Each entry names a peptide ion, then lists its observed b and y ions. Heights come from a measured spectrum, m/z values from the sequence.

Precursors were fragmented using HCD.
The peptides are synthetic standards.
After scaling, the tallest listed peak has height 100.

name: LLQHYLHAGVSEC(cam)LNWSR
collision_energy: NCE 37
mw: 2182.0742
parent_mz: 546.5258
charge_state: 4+
m/z	rel. int. [%]	assignment
175.119	21.0	y(1)
227.175	11.0	b(2)
262.151	30.0	y(2)
355.234	6.0	b(3)
448.230	59.0	y(3)
453.253	17.0	b(7) 2+
488.772	10.0	b(8) 2+
492.293	6.0	b(4)
517.283	43.0	b(9) 2+
562.273	100.0	y(4)
566.817	23.0	b(10) 2+
610.333	16.0	b(11) 2+
655.356	13.0	b(5)
674.854	15.0	b(12) 2+
675.357	34.0	y(5)
754.869	4.0	b(13) 2+
768.440	12.0	b(6)
835.388	5.0	y(6)
905.499	8.0	b(7)
976.536	6.0	b(8)
1033.558	6.0	b(9)
1051.463	1.0	y(8)
1132.626	6.0	b(10)
1348.701	1.0	b(12)
//

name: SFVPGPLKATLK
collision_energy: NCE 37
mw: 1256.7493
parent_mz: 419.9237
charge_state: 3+
m/z	rel. int. [%]	assignment
147.113	59.1	y(1)
235.108	100.0	b(2)
260.197	22.7	y(2)
361.245	13.6	y(3)
385.760	54.5	y(7) 2+
414.271	68.2	y(8) 2+
432.282	40.9	y(4)
462.797	68.2	y(9) 2+
560.377	45.5	y(5)
673.461	27.3	y(6)
770.513	40.9	y(7)
827.535	72.7	y(8)
924.588	13.6	y(9)
//

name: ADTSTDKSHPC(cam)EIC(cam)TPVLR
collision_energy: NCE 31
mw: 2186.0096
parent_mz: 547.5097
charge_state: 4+
m/z	rel. int. [%]	assignment
175.119	11.0	y(1)
187.071	8.0	b(2)
242.666	28.0	y(4) 2+
288.119	4.0	b(3)
288.203	11.0	y(2)
293.190	1.0	y(5) 2+
375.151	1.0	b(4)
387.271	14.0	y(3)
443.851	2.0	b(12) 3+
472.209	5.0	b(9) 2+
484.324	100.0	y(4)
585.372	13.0	y(5)
591.226	1.0	b(6)
600.751	4.0	b(11) 2+
622.810	2.0	y(10) 2+
665.272	38.0	b(12) 2+
691.339	2.0	y(11) 2+
721.814	25.0	b(13) 2+
745.403	4.0	y(6)
801.830	5.0	b(14) 2+
943.412	8.0	b(9)
//

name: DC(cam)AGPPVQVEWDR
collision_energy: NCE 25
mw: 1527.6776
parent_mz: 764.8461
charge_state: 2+
m/z	rel. int. [%]	assignment
175.119	3.0	y(1)
276.065	17.0	b(2)
290.146	4.0	y(2)
347.102	10.0	b(3)
404.123	14.0	b(4)
476.225	8.0	y(3)
501.176	2.0	b(5)
563.288	100.0	y(9) 2+
591.799	15.0	y(10) 2+
598.229	1.0	b(6)
605.268	14.0	y(4)
627.317	10.0	y(11) 2+
697.297	5.0	b(7)
704.336	10.0	y(5)
707.333	3.0	y(12) 2+
825.356	3.0	b(8)
832.395	13.0	y(6)
924.424	4.0	b(9)
931.463	4.0	y(7)
1028.516	21.0	y(8)
1053.467	2.0	b(10)
1125.569	42.0	y(9)
1182.590	40.0	y(10)
1253.627	18.0	y(11)
//

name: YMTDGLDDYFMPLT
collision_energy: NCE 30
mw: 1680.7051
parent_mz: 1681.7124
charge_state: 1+
m/z	rel. int. [%]	assignment
295.111	38.5	b(2)
330.202	100.0	y(3)
461.243	50.0	y(4)
511.186	59.0	b(4)
681.291	41.0	b(6)
796.318	66.7	b(7)
911.345	68.0	b(8)
1221.477	38.5	b(10)
//

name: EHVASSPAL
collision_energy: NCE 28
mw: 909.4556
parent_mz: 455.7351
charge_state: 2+
m/z	rel. int. [%]	assignment
132.102	91.7	y(1)
203.139	8.2	y(2)
267.109	23.5	b(2)
300.192	42.4	y(3)
306.143	2.4	b(6) 2+
354.669	14.1	b(7) 2+
366.177	36.5	b(3)
387.224	3.5	y(4)
390.188	2.4	b(8) 2+
437.214	29.4	b(4)
524.246	15.3	b(5)
611.278	100.0	b(6)
708.331	3.5	b(7)
779.368	56.5	b(8)
//

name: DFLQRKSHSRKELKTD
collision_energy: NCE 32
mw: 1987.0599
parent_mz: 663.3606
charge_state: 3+
m/z	rel. int. [%]	assignment
134.045	11.8	y(1)
235.092	55.3	y(2)
263.103	9.4	b(2)
363.187	9.4	y(3)
476.271	4.7	y(4)
506.770	8.2	b(8) 2+
628.336	5.9	b(10) 2+
692.384	8.2	b(11) 2+
742.918	4.7	y(12) 2+
756.905	30.6	b(12) 2+
806.948	5.9	y(13) 2+
813.447	18.8	b(13) 2+
863.490	8.2	y(14) 2+
877.495	100.0	b(14) 2+
//

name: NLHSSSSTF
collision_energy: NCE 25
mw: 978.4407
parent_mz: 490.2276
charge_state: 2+
m/z	rel. int. [%]	assignment
166.086	100.0	y(1)
228.134	2.0	b(2)
267.134	29.0	y(2)
354.166	1.0	y(3)
365.193	9.0	b(3)
376.664	2.0	y(7) 2+
407.688	3.0	b(8) 2+
452.225	5.0	b(4)
539.257	5.0	b(5)
626.289	15.0	b(6)
713.321	20.0	b(7)
752.321	5.0	y(7)
814.369	33.0	b(8)
//

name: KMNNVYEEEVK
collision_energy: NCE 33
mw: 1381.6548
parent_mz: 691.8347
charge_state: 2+
m/z	rel. int. [%]	assignment
147.113	93.9	y(1)
246.181	100.0	y(2)
260.143	18.4	b(2)
374.186	14.3	b(3)
375.224	20.4	y(3)
375.684	2.0	b(6) 2+
488.229	6.1	b(4)
504.266	38.8	y(4)
504.726	4.1	b(8) 2+
587.297	30.6	b(5)
633.309	32.7	y(5)
750.360	20.4	b(6)
796.372	81.6	y(6)
879.403	26.5	b(7)
895.441	28.6	y(7)
1008.445	26.5	b(8)
1009.484	32.7	y(8)
1123.527	65.3	y(9)
1137.488	57.1	b(9)
1236.557	18.4	b(10)
1254.567	53.1	y(10)
//